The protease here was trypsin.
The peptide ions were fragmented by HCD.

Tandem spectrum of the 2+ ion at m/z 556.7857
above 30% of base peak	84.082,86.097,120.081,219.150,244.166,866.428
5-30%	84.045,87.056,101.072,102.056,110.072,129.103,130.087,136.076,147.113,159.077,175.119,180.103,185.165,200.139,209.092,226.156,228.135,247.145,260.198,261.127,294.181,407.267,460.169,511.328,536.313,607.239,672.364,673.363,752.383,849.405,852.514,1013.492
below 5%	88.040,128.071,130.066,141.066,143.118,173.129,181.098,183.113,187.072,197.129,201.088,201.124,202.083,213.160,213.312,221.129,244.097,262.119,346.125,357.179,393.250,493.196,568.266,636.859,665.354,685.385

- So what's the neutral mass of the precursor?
  M = (m/z − 1.00728) × 2 = 1111.557 Da.

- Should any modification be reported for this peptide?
  No reportable modification.

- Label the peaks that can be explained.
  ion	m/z
y1 +K	147.113
y2 +L	260.198
y3 +F	407.267
y4 +E	536.313
y5 +E	665.354
y6 +S	752.383
y7 +N	866.428
y8 +F	1013.492
b2 +VF	247.145
y1-H2O	129.103
y1-NH3	130.087
y7-NH3	849.405
a2	219.150
internal NS	202.083
internal FN	262.119
internal SEE	346.125
internal NSEE	460.169
internal SEEF	493.196
immonium E-H2O	84.045
immonium K-NH3	84.082
immonium L/I	86.097
immonium N	87.056
immonium E	102.056
immonium F	120.081

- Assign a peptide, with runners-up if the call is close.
  VFNSEEFLK
Estimated confidence: 0.99

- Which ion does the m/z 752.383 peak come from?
  m/z 752.383, ion y6, the last 6 residues (SEEFLK), charge 1+.

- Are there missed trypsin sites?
  Missed sites: 0.

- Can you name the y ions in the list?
  y1, y2, y3, y4, y5, y6, y7 and y8.

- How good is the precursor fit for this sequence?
  Computed m/z 556.7848, giving +1.7 ppm error.